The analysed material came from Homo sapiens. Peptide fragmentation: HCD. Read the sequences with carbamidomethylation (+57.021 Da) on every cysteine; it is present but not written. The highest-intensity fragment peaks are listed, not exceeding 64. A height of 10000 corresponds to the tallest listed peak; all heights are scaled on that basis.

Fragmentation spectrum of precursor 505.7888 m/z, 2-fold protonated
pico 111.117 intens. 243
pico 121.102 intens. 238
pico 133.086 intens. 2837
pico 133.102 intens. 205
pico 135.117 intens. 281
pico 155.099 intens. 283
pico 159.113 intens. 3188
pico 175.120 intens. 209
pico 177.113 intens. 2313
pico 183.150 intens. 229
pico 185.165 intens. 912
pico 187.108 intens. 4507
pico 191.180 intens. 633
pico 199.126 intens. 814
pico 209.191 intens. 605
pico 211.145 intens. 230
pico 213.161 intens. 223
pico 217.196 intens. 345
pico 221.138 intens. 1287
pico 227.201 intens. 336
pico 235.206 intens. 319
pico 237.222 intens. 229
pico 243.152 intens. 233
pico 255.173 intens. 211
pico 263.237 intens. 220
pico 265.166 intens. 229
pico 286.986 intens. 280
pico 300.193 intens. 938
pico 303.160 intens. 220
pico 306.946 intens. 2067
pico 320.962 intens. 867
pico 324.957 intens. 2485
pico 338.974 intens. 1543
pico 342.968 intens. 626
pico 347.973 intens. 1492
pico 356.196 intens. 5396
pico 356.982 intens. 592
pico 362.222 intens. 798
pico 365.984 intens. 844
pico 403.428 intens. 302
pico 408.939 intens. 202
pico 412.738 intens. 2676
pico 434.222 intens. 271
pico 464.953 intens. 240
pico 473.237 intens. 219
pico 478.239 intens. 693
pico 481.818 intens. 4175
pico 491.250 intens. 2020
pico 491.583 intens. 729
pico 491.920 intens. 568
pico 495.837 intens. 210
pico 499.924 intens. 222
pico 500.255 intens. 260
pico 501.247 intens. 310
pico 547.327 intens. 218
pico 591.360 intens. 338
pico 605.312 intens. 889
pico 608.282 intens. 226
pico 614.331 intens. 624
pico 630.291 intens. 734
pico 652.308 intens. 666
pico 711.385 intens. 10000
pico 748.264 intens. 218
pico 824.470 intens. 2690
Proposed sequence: SVLPLYYR
Estimated confidence: 98%
Precursor mass error: +3.3 ppm
Share of listed intensity explained: 46%
Bond coverage: 5 of 7
Protein's organism: Homo sapiens
Observed mass: 1009.563 Da
Residues the ladder does not order: S1-V2
Explained peaks:
  175.120 y(1) +R
  501.247 y(3) +YY
  614.331 y(4) +L
  711.385 y(5) +P
  356.196 y(5) 2+
  824.470 y(6) +L
  412.738 y(6) 2+
  187.108 b(2) +SV
  300.193 b(3) +L
  159.113 a(2)
  183.150 LP-CO internal
  185.165 VL-CO internal
  211.145 LP internal
  213.161 VL internal